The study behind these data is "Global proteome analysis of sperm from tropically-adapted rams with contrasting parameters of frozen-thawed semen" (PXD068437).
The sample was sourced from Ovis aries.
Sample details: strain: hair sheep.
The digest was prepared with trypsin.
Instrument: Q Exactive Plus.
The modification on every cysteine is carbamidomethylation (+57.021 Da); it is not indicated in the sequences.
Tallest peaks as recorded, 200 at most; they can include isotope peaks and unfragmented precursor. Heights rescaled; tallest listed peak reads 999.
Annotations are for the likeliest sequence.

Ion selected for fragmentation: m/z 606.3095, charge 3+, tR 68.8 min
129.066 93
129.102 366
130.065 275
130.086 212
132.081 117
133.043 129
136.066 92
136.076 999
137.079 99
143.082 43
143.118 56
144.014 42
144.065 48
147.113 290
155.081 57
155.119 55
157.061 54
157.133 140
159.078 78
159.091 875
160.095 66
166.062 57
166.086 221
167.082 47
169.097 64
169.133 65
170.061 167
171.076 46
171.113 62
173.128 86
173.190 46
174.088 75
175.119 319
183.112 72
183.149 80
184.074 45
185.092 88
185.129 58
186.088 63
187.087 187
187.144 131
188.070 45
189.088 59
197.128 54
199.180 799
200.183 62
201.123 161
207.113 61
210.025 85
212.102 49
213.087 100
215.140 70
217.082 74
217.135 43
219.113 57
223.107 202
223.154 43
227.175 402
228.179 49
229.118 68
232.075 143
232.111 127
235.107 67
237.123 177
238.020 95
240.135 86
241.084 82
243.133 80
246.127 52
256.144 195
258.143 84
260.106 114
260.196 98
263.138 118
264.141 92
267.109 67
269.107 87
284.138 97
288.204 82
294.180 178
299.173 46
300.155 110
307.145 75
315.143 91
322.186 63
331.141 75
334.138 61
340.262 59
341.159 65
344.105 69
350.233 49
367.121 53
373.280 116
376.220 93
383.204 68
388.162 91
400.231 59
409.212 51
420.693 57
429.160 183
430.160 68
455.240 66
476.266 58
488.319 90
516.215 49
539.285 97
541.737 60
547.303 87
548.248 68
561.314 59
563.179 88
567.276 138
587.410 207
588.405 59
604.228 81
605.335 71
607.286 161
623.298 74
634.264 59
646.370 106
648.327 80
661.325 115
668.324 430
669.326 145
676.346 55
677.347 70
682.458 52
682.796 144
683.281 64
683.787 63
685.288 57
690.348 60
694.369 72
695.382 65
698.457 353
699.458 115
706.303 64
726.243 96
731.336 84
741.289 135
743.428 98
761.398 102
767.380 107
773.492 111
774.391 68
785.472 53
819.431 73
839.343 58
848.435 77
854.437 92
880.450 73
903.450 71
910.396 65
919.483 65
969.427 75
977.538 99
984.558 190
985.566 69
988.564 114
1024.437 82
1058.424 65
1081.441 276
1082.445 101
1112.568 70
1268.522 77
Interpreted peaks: 159.091: immonium W; 199.180: a2; 227.175: b2; 129.102: y1-H2O; 147.113: y1; 1081.441: y8; 130.086: y1-NH3; 682.796: y10²⁺; 741.289: y5; 133.043: immonium C(cam); 1082.445: y8+i; 1024.437: y7; 604.228: y4; 307.145: y2; 160.095: immonium W+i; 341.159: internal-PWG; 200.183: a2+i; 634.264: y9²⁺; 340.262: b3; 228.179: b2+i
Top candidate: LILLPWGPWHCHCK, probability 99%
Modified residues: only the fixed ones; Precursor error: +0.1 ppm; Share of listed intensity explained: 23%; Stretches of unproven order: P8-W9, C11-H12